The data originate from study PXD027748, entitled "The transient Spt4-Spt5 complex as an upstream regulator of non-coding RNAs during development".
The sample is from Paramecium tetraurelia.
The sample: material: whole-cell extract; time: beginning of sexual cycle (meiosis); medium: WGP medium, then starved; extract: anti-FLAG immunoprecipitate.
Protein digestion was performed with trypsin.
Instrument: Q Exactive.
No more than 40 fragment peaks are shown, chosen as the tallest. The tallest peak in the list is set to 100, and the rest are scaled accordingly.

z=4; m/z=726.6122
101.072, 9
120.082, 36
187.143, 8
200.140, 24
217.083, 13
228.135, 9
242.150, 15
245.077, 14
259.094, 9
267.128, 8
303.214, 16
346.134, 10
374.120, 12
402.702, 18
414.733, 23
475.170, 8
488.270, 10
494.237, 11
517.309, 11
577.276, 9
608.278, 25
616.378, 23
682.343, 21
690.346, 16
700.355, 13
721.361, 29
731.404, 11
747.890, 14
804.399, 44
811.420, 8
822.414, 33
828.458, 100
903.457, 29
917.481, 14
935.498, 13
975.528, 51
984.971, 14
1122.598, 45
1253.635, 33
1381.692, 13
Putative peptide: NIEHNITITDEELQMFFPDVVDRK, firm, 99%
Error: +0.9 ppm; Intensity explained: 88%; Taxon: Paramecium tetraurelia; Neutral mass: 2902.420 Da; Order not shown by the fragments: N1-I2, E3-H4, T9-E12, V21-D22, R23-K24
Annotation: 303.214 -> y2, 517.309 -> y4, 616.378 -> y5, 731.404 -> y6, 828.458 -> y7, 414.733 -> y7++, 975.528 -> y8, 488.270 -> y8++, 1122.598 -> y9, 1253.635 -> y10, 1381.692 -> y11, 747.890 -> y12++, 984.971 -> y16++, 228.135 -> b2, 494.237 -> b4, 608.278 -> b5, 721.361 -> b6, 822.414 -> b7, 935.498 -> b8, 682.343 -> y11-H2O++, 804.399 -> b7-H2O, 402.702 -> b7-H2O++, 917.481 -> b8-H2O, 200.140 -> a2, 217.083 -> internal TD, 242.150 -> internal LQ, 245.077 -> internal DE, 259.094 -> internal EE, 374.120 -> internal DEE, 475.170 -> internal TDEE, 101.072 -> imm Q, 120.082 -> imm F